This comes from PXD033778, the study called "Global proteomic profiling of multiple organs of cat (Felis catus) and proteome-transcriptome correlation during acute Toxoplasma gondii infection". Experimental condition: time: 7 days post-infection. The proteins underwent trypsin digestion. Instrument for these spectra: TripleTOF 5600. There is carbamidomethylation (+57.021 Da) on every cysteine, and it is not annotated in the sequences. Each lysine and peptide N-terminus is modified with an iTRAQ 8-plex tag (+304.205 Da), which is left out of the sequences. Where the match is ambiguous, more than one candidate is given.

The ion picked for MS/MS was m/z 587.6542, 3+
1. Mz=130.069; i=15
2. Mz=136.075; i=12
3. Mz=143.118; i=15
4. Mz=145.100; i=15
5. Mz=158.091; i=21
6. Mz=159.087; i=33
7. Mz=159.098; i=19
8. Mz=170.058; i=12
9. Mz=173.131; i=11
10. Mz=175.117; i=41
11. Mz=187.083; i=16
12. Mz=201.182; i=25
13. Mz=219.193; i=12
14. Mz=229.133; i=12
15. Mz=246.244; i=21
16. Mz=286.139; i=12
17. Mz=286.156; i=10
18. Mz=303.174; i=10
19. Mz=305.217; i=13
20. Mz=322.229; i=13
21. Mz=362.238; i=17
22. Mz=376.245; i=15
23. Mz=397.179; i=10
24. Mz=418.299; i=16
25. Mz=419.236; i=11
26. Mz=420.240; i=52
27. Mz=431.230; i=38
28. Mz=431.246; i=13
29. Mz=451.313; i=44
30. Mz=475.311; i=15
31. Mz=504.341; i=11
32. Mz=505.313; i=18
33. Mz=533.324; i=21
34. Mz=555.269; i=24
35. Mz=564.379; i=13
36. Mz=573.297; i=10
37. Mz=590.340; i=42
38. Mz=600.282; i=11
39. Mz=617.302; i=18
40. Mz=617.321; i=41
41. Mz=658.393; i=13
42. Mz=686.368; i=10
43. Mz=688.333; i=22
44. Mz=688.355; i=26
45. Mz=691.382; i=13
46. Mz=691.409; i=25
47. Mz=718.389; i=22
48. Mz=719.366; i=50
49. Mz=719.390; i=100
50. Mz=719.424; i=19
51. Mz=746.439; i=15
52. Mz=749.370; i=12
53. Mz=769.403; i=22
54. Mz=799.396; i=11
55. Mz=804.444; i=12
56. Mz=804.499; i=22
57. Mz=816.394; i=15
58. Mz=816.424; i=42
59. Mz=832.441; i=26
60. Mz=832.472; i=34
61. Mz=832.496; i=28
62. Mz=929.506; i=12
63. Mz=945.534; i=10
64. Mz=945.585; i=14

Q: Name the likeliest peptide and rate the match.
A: DLGELLQAWGAGAR (very high)

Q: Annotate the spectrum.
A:
719.390	b_4
420.240	b_1
816.424	y_8
590.340	b_3
175.117	y_1
617.321	y_6
431.230	y_5
832.472	b_5
688.355	y_7
533.324	b_2
158.091	y_1-NH3
929.506	y_9
229.133	y_2-NH3
799.396	y_8-NH3
600.282	y_6-NH3
286.156	y_3-NH3
303.174	y_3